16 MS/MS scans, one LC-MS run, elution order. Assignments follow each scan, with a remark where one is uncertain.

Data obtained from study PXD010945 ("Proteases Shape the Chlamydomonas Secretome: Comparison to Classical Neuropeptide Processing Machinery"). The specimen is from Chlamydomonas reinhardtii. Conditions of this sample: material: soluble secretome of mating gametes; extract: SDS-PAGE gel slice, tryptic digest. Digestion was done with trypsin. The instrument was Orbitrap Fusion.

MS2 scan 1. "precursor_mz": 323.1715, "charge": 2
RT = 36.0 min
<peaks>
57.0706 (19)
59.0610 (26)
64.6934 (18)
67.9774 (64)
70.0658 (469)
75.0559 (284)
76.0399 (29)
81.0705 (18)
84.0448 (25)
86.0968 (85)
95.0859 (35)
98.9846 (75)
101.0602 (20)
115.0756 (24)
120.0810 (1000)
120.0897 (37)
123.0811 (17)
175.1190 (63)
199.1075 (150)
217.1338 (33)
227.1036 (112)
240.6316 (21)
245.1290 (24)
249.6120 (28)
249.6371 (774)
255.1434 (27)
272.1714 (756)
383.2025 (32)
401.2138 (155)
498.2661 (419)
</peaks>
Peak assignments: nothing assigned
Assignment: none found

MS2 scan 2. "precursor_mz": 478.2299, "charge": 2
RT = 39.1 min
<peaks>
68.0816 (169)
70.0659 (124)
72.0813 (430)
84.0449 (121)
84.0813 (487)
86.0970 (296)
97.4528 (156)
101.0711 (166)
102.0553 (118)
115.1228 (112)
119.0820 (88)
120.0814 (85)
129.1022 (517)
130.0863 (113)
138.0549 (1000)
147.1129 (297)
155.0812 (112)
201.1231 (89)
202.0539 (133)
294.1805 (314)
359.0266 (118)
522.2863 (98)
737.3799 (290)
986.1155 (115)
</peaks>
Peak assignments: nothing assigned
Assignment: unassigned

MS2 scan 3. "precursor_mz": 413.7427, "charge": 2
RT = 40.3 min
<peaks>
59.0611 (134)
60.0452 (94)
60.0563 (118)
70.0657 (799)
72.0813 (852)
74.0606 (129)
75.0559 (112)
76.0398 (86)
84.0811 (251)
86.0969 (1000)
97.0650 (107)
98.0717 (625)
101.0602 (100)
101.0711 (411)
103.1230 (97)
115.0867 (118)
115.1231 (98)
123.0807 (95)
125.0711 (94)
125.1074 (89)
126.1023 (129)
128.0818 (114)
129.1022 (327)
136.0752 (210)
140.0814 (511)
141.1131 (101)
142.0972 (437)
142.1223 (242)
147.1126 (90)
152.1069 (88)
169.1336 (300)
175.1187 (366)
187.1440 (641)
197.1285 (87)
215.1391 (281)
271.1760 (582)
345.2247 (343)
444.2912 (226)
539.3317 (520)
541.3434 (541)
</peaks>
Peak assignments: nothing assigned
Assignment: no peptide assigned

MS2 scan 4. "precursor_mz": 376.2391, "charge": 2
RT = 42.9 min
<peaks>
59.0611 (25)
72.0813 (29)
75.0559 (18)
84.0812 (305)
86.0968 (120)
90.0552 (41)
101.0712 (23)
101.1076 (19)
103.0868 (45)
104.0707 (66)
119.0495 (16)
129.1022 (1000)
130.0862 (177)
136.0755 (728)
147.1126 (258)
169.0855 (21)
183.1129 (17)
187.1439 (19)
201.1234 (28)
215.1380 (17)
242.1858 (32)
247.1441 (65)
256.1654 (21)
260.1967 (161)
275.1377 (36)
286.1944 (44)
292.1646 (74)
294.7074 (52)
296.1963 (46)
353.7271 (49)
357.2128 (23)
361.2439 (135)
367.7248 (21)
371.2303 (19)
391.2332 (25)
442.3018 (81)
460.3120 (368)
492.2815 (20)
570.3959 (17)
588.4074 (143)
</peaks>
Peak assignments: nothing assigned
Assignment: no reliable match

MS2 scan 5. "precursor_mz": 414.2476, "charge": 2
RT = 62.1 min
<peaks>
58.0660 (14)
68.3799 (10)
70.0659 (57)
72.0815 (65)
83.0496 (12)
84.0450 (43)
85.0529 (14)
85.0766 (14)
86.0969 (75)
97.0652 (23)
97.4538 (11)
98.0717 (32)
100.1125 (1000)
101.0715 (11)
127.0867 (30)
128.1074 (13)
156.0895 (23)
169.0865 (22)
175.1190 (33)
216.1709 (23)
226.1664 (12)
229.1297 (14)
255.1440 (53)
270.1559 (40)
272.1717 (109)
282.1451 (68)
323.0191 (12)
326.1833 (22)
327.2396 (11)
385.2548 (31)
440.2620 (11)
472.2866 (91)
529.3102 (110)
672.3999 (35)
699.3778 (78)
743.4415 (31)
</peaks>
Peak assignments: nothing assigned
Assignment: unidentified

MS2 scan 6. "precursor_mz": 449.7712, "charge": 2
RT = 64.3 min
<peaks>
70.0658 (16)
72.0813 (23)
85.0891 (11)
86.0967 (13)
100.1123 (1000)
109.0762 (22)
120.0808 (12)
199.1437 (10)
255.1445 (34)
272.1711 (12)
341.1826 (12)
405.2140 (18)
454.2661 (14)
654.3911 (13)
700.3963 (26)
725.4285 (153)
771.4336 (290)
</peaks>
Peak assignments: nothing assigned
Assignment: unassigned

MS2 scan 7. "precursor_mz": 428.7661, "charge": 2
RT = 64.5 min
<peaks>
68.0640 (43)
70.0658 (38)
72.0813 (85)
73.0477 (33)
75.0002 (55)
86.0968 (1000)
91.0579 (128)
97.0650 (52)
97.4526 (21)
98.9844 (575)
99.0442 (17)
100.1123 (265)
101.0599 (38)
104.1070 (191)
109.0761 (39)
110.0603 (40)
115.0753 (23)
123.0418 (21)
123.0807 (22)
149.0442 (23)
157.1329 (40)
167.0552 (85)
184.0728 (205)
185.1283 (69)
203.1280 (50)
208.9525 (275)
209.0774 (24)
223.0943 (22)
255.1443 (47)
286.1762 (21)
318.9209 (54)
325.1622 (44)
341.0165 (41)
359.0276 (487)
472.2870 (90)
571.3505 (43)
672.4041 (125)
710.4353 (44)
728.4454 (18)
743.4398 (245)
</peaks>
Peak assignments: nothing assigned
Assignment: unassigned

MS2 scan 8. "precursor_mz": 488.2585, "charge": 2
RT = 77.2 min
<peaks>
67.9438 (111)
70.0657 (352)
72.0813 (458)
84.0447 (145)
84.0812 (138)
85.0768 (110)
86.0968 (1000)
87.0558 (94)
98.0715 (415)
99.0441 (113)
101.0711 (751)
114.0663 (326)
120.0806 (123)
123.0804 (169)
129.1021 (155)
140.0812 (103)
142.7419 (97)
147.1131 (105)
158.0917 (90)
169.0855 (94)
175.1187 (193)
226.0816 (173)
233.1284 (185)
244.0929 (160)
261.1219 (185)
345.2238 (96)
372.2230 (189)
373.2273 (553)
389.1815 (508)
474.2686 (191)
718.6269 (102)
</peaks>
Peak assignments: nothing assigned
Assignment: not identified

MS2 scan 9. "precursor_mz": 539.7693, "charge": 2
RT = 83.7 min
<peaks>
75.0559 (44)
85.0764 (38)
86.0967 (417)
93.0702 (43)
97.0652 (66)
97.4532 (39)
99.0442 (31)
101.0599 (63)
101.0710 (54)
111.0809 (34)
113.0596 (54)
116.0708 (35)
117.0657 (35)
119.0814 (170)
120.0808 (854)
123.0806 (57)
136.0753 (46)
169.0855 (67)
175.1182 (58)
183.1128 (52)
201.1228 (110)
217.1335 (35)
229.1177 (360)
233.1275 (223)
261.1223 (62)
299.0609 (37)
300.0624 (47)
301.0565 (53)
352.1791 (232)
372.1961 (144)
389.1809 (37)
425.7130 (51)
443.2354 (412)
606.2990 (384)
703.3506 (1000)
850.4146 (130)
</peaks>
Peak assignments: nothing assigned
Assignment: unknown

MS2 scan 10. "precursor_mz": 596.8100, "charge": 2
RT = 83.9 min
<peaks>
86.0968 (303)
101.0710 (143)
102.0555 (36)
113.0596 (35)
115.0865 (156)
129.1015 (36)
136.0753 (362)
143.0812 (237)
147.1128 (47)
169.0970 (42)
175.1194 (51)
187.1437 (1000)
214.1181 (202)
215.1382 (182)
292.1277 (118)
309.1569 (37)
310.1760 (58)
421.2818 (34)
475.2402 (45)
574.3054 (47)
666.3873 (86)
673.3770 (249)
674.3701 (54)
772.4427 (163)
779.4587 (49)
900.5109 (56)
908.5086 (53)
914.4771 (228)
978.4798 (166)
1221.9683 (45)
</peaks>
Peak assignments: nothing assigned
Assignment: none found

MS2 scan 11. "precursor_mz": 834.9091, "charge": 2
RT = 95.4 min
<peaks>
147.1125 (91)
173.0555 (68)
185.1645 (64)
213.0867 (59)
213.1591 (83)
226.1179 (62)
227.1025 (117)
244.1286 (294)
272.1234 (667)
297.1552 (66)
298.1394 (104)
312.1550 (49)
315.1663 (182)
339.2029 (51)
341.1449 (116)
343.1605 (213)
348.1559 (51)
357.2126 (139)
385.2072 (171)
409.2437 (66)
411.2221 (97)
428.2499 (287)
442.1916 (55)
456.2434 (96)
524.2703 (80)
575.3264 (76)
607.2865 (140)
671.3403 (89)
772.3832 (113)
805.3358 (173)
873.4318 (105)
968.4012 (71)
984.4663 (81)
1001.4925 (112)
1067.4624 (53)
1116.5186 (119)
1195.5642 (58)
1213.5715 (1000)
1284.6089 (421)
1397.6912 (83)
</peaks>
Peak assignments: nothing assigned
Assignment: none found

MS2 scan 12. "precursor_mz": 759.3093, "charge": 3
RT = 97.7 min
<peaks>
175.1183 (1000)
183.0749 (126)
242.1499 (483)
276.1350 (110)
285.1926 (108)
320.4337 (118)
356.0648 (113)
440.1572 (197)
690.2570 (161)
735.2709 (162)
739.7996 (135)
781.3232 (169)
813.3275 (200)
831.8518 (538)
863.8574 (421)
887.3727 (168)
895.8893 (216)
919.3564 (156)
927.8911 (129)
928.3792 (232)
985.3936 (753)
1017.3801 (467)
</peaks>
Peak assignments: nothing assigned
Assignment: no confident match

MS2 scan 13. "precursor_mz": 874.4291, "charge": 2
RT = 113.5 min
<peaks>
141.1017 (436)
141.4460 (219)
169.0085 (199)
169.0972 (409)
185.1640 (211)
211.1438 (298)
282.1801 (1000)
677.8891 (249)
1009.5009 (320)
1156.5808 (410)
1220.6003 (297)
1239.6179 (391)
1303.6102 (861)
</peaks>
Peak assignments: nothing assigned
Assignment: no peptide assigned

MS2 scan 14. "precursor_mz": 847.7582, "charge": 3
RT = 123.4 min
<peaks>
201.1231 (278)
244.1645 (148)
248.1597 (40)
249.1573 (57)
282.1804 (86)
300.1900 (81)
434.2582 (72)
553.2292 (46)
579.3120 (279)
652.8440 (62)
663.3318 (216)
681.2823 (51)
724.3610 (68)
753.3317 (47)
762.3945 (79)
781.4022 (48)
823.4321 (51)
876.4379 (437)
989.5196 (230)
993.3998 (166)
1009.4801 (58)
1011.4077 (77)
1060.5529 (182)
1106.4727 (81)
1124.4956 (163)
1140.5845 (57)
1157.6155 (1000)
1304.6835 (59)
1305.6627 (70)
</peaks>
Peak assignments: nothing assigned
Assignment: unassigned

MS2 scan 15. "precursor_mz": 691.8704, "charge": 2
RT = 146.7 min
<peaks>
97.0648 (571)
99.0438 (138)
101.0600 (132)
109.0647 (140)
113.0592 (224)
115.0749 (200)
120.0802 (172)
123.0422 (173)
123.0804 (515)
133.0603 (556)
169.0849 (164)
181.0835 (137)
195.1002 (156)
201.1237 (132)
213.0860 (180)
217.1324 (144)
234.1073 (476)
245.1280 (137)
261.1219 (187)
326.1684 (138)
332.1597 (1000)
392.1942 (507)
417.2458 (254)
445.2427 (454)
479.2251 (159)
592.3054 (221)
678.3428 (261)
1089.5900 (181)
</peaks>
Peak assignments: nothing assigned
Assignment: not identified

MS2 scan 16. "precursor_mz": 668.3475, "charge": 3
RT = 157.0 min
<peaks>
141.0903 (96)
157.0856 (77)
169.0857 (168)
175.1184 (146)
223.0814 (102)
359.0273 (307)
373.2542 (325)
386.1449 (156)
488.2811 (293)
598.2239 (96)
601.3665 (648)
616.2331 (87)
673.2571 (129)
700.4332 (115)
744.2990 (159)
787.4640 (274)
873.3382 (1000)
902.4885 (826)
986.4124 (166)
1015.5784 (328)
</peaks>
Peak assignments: nothing assigned
Assignment: unassigned